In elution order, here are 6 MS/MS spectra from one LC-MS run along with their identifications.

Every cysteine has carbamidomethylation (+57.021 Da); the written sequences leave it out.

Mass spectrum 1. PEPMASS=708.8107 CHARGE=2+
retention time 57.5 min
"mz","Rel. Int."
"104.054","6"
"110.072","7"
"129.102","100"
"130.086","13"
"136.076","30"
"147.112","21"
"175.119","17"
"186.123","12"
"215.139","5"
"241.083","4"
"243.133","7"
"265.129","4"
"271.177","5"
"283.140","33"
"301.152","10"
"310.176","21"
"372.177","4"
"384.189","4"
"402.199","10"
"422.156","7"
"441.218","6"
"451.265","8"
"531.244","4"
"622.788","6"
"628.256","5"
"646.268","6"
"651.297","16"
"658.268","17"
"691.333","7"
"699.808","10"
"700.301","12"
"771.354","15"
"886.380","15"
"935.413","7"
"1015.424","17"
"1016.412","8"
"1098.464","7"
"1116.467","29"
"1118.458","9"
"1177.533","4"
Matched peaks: y1 +K 147.11, y2 +Y 310.18, y3 +M 441.22, y5 +GC 658.27, y6 +L 771.35, y7 +D 886.38, y8 +E 1015.42, y9 +T 1116.47, y10^2 +K 622.79, y11^2 +G 651.30, b3 +N(deam)GK 301.15, b4 +T 402.20, b5 +E 531.24, b6 +D 646.27, y1-H2O 129.10, y1-NH3 130.09, y9-H2O 1098.46, b3-H2O 283.14, b4-H2O 384.19, b6-H2O 628.26, precursor-H2O^2 699.81, precursor-NH3^2 700.30, int. GK 186.12, immonium M 104.05, immonium Y 136.08
Ranked matches: {"N(deam)GKTEDLGCMYK": "99%"}
Modifications: deamidation on N1
Cleavages seen: 10 of 11
Species: Homo sapiens
Residues the ladder does not order: G8-C9

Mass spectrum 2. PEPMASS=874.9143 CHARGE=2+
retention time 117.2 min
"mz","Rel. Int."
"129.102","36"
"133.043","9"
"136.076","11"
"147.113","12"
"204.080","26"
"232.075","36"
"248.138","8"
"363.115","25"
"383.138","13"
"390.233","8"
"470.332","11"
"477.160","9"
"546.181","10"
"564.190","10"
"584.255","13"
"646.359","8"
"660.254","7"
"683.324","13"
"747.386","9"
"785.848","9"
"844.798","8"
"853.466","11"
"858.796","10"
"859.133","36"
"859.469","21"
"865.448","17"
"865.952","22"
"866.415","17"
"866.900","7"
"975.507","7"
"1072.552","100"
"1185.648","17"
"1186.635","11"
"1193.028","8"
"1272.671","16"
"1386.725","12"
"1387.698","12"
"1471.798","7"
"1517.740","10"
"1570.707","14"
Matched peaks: y1 +K 147.11, y3 +KD 390.23, y6 +EEV 747.39, y8 +DI 975.51, y9 +P 1072.55, y10 +L 1185.65, y11 +S 1272.67, y12 +N 1386.73, y13 +M 1517.74, b2 +CA 232.08, b3 +M 363.12, b4 +N 477.16, b5 +S 564.19, y1-H2O 129.10, b5-H2O 546.18, b6-NH3 660.25, a1 133.04, a2 204.08, int. PDIEE 584.26, int. PDIEEV 683.32
Ranked matches: {"CAMNSLPDIEEVKDK": "99%"}
Modifications: only the fixed ones
Cleavages seen: 9 of 14
Species: Homo sapiens
Residues the ladder does not order: C1-A2, D8-I9, E10-V12, K13-D14

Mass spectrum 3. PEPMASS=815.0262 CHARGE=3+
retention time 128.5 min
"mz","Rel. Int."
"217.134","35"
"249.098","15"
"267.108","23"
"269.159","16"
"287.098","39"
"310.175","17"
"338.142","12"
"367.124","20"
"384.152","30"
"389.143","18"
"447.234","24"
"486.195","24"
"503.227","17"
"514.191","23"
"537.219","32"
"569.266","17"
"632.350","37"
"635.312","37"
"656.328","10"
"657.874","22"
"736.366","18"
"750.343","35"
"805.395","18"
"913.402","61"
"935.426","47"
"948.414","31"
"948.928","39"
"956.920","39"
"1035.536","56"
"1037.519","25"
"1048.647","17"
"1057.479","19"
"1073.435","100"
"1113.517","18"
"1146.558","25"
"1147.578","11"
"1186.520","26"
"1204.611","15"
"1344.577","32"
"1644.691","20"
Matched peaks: y2 +YK 310.18, y3 +H 447.23, y5 +ST 635.31, y6 +D 750.34, y8 +CY 1073.44, y8^2 537.22, y9 +I 1186.52, y11 +GT 1344.58, y14 +NAD 1644.69, y16^2 +PK 935.43, y18^2 +PF 1057.48, b8 913.40
Ranked matches: {"(carb)-GDNPFPKNADGTICYDSTHYK": "95%"}
Modifications: carbamylation on the N-terminus
Cleavages seen: 11 of 20
Species: Homo sapiens
Residues the ladder does not order: G1-N3, P4-F5, P6-K7, A9-D10, G11-T12, C14-Y15, S17-T18, Y20-K21

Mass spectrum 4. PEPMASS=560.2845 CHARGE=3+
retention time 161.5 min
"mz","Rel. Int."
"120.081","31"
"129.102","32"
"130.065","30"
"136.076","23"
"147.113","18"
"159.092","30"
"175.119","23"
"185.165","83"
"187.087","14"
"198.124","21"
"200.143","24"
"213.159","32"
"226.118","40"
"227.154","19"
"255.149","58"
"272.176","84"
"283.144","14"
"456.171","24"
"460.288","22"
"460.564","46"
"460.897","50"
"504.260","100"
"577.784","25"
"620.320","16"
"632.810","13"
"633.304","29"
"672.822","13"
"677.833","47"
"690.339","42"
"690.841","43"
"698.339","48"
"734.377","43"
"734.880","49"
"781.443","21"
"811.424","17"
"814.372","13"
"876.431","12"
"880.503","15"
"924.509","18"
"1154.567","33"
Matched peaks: y1 +R 175.12, y4 +PMT 504.26, y6 +GH 698.34, y7 +L 811.42, y8 +L 924.51, y10 +N(deam)D 1154.57, y10^2 577.78, y12^2 +PQ 690.34, y12^3 460.56, y11-H2O^2 632.81, y11-NH3^2 633.30, a2 272.18, int. PQN(deam)D 456.17, immonium W 159.09, y12^3 isotope 460.90, y12^2 isotope 690.84
Ranked matches: {"WLPQN(deam)DLLGHPMTR": "98%"}
Modifications: deamidation on N5
Cleavages seen: 7 of 13
Residues the ladder does not order: W1-L2, P3-Q4, N5-D6, G9-H10, P11-T13

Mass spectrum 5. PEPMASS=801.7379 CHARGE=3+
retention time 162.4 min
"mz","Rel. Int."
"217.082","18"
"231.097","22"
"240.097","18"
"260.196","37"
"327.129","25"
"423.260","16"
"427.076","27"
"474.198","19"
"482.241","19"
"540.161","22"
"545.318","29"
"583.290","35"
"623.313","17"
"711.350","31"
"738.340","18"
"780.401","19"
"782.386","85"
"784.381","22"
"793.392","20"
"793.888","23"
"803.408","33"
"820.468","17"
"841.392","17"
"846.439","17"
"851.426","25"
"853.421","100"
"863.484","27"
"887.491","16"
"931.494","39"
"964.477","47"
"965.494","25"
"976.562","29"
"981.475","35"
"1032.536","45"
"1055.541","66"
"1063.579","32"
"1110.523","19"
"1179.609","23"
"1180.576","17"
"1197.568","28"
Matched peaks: y2 +IK 260.20, y3 +Y 423.26, y4 +C 583.29, y5 +Q 711.35, y6 +A 782.39, y7 +A 853.42, y8 +Q 981.48, y9 +E 1110.52, y10 +S 1197.57, b8 976.56, b7-NH3 846.44
Ranked matches: {"(carb)-LAKLHEQLTESEQAAQCYIK": "98%"}
Modifications: carbamylation on the N-terminus
Cleavages seen: 10 of 19
Species: Homo sapiens
Residues the ladder does not order: L1-L8, T9-E10, I19-K20

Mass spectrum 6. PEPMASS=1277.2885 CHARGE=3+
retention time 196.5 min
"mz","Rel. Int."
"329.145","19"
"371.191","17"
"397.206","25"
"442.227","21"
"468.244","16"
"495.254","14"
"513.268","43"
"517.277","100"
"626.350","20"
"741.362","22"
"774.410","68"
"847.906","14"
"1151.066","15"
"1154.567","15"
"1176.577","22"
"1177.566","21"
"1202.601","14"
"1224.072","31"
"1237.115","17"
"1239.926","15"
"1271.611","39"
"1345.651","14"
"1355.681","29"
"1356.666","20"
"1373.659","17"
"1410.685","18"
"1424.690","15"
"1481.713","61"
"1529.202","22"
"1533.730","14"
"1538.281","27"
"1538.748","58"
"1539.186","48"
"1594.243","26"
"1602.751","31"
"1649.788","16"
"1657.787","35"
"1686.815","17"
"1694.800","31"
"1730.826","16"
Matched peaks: y4 517.28, y7 +SGL 774.41, y11 1176.58, y13 +PH 1410.69, y14 +A 1481.71, y14^2 741.36, y22^2 1151.07, y24^2 +AT 1237.12, y27^2 +GSE 1373.66, y31^2 1602.75, y33^2 +AL 1694.80, y35^3 +AA 1177.57, b4 371.19, b5 +A 442.23, b6 +A 513.27, b7 +L 626.35, y30-H2O^2 1529.20, y31-NH3^2 1594.24, b6-H2O 495.25, precursor-NH3^3 1271.61, int. GEAA 329.15, int. LPDA 397.21
Ranked matches: {"LGEAAALENNTGSEATGPSRPLPDAPHGVMDSGLPWSK": "90%"}
Modifications: none
Cleavages seen: 13 of 37
Species: Homo sapiens
Residues the ladder does not order: L1-E3, E8-T11, G12-E14, A15-T16, G17-D24, P26-H27, G28-D31, S32-L34, P35-K38

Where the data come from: Sample source (organism): Homo sapiens. Experimental condition: strain: LoVo. Protease: trypsin. Fragmentation was carried out by HCD.